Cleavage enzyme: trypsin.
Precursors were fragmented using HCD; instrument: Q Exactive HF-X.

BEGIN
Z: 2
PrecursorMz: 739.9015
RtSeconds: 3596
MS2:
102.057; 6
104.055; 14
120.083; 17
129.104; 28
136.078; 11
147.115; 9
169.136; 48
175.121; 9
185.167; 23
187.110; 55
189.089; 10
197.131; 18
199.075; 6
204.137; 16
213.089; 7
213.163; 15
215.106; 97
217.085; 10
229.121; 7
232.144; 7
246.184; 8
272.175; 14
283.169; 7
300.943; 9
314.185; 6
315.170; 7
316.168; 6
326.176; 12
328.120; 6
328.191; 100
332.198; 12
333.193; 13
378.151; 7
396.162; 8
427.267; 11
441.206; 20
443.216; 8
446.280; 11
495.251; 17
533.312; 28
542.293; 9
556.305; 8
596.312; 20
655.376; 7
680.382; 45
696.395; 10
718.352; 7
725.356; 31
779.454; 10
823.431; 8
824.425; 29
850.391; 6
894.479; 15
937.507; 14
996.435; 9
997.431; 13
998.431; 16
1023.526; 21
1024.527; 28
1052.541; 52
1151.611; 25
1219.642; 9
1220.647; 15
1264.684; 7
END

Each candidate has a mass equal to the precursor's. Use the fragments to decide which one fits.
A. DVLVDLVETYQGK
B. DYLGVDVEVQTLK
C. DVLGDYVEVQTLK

The answer is A, DVLVDLVETYQGK. Count of matched b and y ions: 13 for A, 1 for B and 5 for C.

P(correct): 99%
Labelled peaks:
102.057 imm(E)
129.104 y1-H2O
136.078 imm(Y)
147.115 y1
185.167 int. VL-CO
187.110 a2
204.137 y2
213.163 int. VL
215.106 b2
229.121 int. DL
314.185 y3-H2O
315.170 y3-NH3
328.191 b3
332.198 y3
542.293 b5
596.312 y5
655.376 b6
725.356 y6
824.425 y7
937.507 y8
1052.541 y9
1151.611 y10
1264.684 y11